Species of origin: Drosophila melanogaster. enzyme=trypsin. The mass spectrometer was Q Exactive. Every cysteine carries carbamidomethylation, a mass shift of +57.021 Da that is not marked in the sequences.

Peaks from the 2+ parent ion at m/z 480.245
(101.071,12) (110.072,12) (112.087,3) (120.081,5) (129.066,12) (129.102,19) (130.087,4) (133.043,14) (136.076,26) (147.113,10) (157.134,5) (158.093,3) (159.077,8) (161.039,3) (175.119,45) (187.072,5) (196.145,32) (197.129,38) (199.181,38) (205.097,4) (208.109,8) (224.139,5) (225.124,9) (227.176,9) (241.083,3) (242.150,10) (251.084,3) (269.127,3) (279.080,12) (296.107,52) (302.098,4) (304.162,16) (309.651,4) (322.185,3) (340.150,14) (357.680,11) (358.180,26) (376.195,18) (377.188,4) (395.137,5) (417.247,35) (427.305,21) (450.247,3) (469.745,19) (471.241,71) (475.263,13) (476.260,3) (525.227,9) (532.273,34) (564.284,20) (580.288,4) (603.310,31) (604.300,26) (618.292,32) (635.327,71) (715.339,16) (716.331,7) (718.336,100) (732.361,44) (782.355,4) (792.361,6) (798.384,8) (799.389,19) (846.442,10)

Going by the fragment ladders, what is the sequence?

For the precursor at m/z 480.245 in charge state 2+, the neutral mass is 958.475 Da.

The y series goes from the C-terminus, and its starting value is water plus a proton (19.018):
y1 175.119: +156.101 = R
y2 304.162: +129.043 = E
y3 417.247: +113.085 = L/I
y4 532.273: +115.026 = D
y5 603.310: +71.037 = A
y6 718.336: +115.026 = D
What is left from the last y ion to MH+: 241.15 = tentatively L/I + Q, order unknown

So far the sequence reads <gap 241.15>DADLER, with masses in place of the unread parts. Read L as L or I.

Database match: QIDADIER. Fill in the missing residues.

QI accounts for the 241.15 gap (calc. 241.143).
Whole peptide: calculated 958.472 Da, measured 958.475.

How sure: near certain, 99%
Fragment matches:
718.336  y6+
471.241  p-H2O++
175.119  y1+
417.247  y3+
532.273  y4+
603.310  y5+
304.162  y2+
340.150  b3-NH3+
101.071  a1+
242.150  b2+
525.227  b5-H2O+
225.124  b2-NH3+
224.139  b2-H2O+
302.098  internal DAD
112.087  immonium R-NH3
158.093  y1-NH3+
Likely co-fragmented peptide: CYANQFR (2+, m/z 479.71): y2+ 322.185, b3+ 395.137, y3+ 450.247, y5+ 635.327, y6+ 798.384